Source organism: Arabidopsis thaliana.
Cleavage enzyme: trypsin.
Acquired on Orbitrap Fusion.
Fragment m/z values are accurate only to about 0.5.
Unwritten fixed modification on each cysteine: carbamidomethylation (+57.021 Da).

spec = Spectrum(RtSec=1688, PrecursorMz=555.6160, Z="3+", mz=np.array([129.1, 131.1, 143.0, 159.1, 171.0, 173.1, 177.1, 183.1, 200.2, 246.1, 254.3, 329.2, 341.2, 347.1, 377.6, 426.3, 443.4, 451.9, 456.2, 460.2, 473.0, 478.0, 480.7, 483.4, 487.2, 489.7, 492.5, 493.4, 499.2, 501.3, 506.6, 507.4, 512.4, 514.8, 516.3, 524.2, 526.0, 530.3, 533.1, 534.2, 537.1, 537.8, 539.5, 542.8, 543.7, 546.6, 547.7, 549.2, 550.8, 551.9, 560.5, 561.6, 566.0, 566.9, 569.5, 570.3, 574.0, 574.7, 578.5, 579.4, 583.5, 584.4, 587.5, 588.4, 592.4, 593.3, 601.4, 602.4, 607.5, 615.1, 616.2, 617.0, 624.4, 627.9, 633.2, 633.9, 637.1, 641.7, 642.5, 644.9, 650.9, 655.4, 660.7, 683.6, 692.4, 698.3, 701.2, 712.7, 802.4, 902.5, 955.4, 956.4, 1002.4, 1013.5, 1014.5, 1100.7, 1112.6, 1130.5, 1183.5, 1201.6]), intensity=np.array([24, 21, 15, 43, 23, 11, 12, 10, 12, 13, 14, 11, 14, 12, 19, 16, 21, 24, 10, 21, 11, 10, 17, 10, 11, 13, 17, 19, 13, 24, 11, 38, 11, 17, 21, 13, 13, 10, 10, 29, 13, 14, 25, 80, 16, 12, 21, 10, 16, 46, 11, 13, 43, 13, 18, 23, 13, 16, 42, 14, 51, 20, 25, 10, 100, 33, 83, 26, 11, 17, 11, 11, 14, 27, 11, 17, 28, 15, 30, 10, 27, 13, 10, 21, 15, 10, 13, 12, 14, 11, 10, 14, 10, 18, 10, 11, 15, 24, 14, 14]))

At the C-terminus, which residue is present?
S (serine).

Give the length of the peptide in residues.
16 residues.

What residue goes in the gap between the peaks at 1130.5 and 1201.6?
The gap equals 71.1 and corresponds to alanine (A), which has a residue mass of 71.0.

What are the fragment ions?
b11-H2O^2+ = 592.4 | b11^2+ = 601.4 | b10^2+ = 566.0 | y2-H2O = 159.1 | b9-H2O^2+ = 507.4 | b12^2+ = 650.9 | b10 = 1130.5 | b9^2+ = 516.3 | b7 = 802.4 | b11 = 1201.6 | y3-H2O = 246.1 | y2 = 177.1 | a2 = 173.1 | b3 = 329.2 | b2-H2O = 183.1

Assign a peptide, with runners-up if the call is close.
EAKDKETTQVAVTSAS
Confidence: 0.99